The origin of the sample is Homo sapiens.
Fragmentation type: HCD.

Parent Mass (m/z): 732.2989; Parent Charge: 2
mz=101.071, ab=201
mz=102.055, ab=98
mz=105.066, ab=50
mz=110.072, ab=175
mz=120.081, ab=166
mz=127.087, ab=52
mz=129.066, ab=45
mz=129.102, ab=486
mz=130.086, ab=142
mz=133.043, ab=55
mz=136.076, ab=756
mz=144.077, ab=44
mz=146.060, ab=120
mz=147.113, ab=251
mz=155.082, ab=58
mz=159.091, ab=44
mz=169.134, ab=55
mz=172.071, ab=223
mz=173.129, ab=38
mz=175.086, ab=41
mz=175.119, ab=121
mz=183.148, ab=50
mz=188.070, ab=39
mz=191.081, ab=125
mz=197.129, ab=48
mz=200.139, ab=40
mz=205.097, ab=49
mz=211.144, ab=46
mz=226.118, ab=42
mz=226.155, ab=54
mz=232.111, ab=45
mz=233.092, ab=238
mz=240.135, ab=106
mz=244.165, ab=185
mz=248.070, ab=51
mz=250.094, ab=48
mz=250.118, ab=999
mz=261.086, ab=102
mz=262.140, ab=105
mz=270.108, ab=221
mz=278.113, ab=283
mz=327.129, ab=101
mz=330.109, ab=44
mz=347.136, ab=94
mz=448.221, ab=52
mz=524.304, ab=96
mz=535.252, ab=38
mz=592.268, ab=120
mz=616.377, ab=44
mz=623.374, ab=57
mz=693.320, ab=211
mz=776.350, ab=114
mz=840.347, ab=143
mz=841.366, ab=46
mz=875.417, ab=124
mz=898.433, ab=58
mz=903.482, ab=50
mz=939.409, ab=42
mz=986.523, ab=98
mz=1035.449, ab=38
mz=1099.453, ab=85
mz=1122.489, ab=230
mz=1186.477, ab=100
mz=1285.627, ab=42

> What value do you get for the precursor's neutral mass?
1462.583 Da; that is (m/z − 1.00728) times 2.

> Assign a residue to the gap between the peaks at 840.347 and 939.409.
With a residue mass of 99.068, valine (V) matches the gap of 99.062.

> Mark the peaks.
147.113 y(1) +K, 262.140 y(2) +D, 448.221 y(3) +W, 535.252 y(4) +S, 592.268 y(5) +G, 693.320 y(6) +T, 840.347 y(7) +M[+15.9949], 939.409 y(8) +V, 1099.453 y(9) +C[+57.0215], 1186.477 y(10) +S, 278.113 b(2) +NY, 129.102 y(1)-H2O, 130.086 y(1)-NH3, 1035.449 y(9)-CH4SO, 1122.489 y(10)-CH4SO, 261.086 b(2)-NH3, 347.136 b(3)-H2O, 250.118 a(2), 248.070 internal-SC[+57.0215], 133.043 C(cam) immonium, 136.076 Y immonium, 159.091 W immonium

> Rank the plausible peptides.
NYSC[+57.0215]VM[+15.9949]TGSWDK
ID confidence: 0.99

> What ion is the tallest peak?
At m/z 250.118 the ion is a(2), which denotes the first 2 residues (NY), charge 1+, minus CO.

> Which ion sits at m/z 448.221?
The peak at m/z 448.221 is y(3): the last 3 residues (WDK), charge 1+.